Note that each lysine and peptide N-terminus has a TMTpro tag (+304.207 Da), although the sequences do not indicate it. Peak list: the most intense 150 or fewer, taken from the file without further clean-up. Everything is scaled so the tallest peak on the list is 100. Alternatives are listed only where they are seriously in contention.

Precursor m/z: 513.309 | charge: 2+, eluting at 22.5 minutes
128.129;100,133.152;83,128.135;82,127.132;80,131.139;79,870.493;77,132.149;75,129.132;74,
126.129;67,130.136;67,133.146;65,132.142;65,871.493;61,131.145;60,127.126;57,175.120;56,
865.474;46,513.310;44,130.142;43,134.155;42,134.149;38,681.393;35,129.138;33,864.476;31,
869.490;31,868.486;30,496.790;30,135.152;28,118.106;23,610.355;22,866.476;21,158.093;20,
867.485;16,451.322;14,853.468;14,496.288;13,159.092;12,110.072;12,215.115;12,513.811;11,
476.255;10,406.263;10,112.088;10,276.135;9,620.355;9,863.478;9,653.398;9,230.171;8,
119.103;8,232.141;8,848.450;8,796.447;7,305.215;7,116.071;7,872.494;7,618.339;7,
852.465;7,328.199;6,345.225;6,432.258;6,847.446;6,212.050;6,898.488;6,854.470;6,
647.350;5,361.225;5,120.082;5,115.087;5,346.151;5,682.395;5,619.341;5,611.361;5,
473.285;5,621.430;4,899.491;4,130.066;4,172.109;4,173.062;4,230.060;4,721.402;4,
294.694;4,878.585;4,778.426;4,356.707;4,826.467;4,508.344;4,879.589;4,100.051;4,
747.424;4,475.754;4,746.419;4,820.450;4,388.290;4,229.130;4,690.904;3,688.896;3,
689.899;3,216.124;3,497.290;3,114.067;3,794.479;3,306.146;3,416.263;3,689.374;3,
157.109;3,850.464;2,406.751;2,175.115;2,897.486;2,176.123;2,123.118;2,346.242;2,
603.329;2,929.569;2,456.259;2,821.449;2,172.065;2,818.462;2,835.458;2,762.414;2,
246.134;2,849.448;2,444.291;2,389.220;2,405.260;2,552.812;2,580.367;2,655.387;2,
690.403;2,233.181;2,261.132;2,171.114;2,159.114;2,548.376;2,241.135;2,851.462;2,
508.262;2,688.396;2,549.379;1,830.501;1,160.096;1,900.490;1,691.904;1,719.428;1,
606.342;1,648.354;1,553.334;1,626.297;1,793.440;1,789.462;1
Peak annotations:
ion	m/z
y1 +R	175.120
y2 +G	232.141
y3 +I	345.225
y4 +A	416.263
y5 +G	473.285
y6 +F	620.355
b1 +T	406.263
b2 +F	553.334
b3 +G	610.355
b4 +A	681.393
b5 +I	794.479
y1-H2O	157.109
y1-NH3	158.093
y2-NH3	215.115
y3-NH3	328.199
y5-NH3	456.259
y6-NH3	603.329
a4	653.398
prec²⁺	513.310
internal FGA	276.135
internal FGAI	389.220
immonium R-NH3	112.088
immonium F	120.082
tag ion	305.215
reporter ion	126.129
reporter ion	127.126
reporter ion	127.132
reporter ion	128.129
reporter ion	128.135
reporter ion	129.132
reporter ion	129.138
reporter ion	130.136
reporter ion	130.142
reporter ion	131.139
reporter ion	131.145
reporter ion	132.142
reporter ion	132.149
reporter ion	133.146
reporter ion	133.152
reporter ion	134.149
reporter ion	134.155
reporter ion	135.152
y1+i	176.123
prec²⁺+i	513.811
b3+i	611.361
b4+i	682.395
ID: TFGAIGR (0.99)
Molecular formula: C40[13C]7H77N11[15N]2O12
Theoretical neutral mass: 1024.5990 Da
Intensity explained: 66%
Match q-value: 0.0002
Protein's organism: Mus musculus
Neutral mass: 1024.603 Da
Residues whose order the peaks leave open: none

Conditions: This sample is of Mus musculus origin. The study examines how protein solubility (the insoluble proteome) changes in mouse white adipose tissue with aging. Soluble and insoluble tissue fractions were labeled with 18-plex TMT, pooled into one mix, and analyzed as a series of basic pH reverse phase fractions. The sample: run type: fraction series; material: white adipose tissue; fraction: basic pH reverse phase fraction 34. Cleavage enzyme: trypsin. How were the spectra acquired? On Q Exactive HF, using HCD.